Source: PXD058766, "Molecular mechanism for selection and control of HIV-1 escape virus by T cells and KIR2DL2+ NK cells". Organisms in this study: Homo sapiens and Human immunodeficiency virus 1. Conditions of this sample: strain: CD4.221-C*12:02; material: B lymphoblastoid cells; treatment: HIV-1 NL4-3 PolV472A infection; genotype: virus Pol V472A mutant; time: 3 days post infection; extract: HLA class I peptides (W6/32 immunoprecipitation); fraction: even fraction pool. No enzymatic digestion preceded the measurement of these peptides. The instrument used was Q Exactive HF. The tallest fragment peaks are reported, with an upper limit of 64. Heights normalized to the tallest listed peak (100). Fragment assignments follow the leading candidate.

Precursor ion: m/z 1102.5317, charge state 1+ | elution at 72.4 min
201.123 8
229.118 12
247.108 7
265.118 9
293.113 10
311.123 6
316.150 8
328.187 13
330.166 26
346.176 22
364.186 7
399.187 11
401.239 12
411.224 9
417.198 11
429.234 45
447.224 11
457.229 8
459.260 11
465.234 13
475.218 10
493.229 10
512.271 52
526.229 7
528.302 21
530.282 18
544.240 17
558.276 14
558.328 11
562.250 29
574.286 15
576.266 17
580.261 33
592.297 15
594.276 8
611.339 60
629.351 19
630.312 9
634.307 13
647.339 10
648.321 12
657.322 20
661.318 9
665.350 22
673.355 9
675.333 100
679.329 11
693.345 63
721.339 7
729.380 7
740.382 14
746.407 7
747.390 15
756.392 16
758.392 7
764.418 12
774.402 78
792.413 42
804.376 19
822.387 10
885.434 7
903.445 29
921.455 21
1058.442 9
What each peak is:
- y2+ +EY, 311.123
- b2+ +YT, 265.118
- b3+ +V, 364.186
- b4+ +T, 465.234
- b5+ +D, 580.261
- b6+ +L, 693.345
- b7+ +V, 792.413
- b8+ +E, 921.455
- y2-H2O+, 293.113
- y6-H2O+, 721.339
- b4-H2O+, 447.224
- b5-H2O+, 562.250
- b6-H2O+, 675.333
- b7-H2O+, 774.402
- b8-H2O+, 903.445
- a6+, 665.350
- a7+, 764.418
- internal VTD, 316.150
- internal DLV, 328.187
- internal TDL, 330.166
- internal TVTD, 417.198
- internal VTDL, 429.234
- internal DLVE, 457.229
Peptide call: YTVTDLVEY
Confidence: 99%
Molecular formula: C51H75N9O18
Precursor mass error: +1.3 ppm
Cleavages seen: 7 of 8
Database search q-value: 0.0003
Protein's organism: Homo sapiens
Neutral mass: 1101.524 Da
Order not fixed by the main ion series: Y1-T2